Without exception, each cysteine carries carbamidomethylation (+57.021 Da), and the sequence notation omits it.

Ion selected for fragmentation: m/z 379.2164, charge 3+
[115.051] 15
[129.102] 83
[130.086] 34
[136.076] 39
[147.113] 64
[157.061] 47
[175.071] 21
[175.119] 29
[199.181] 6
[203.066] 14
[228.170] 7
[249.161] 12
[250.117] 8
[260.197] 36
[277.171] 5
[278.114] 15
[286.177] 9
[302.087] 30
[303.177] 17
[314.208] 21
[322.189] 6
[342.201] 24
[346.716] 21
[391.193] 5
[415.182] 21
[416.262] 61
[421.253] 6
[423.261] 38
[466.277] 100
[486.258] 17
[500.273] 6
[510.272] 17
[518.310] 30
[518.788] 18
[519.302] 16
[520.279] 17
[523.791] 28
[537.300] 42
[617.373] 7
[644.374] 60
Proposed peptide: VKEELNYLK
Estimated confidence: 99%
Next best: n/a
Modified residues: none; Precursor error: -1.0 ppm; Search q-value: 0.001; Source protein: Elongation factor P (efp, A0A3S6QPM6); Position in protein: 98-106; Species: Liquorilactobacillus hordei; Measured neutral mass: 1134.627 Da
Labelled peaks: {"129.102": "y1-H2O", "130.086": "y1-NH3", "136.076": "Y immonium", "147.113": "y1", "228.170": "b2", "260.197": "y2", "423.261": "y3", "486.258": "b4", "500.273": "int KEEL", "510.272": "y8-NH3²⁺", "518.788": "y8²⁺", "520.279": "y4-NH3", "537.300": "y4"}

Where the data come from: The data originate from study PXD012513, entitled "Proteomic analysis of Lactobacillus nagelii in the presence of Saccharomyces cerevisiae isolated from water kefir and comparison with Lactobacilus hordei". Label-free proteomics of water kefir lactic acid bacteria (Lactobacillus nagelii and Lactobacillus hordei) grown alone or in co-culture with Saccharomyces cerevisiae, to predict metabolic exchange between bacteria and yeast. Cultures were grown in water kefir medium for 10 h in triplicate; this dataset holds a single-culture L. hordei run. The sample: organism: Liquorilactobacillus hordei; strain: TMW 1.1822; material: whole culture cells; treatment: none (single culture); time: 10 hour; medium: water kefir medium. Digestion of the proteins employed trypsin. For these measurements the instrument was Q Exactive HF and fragmentation was done by HCD.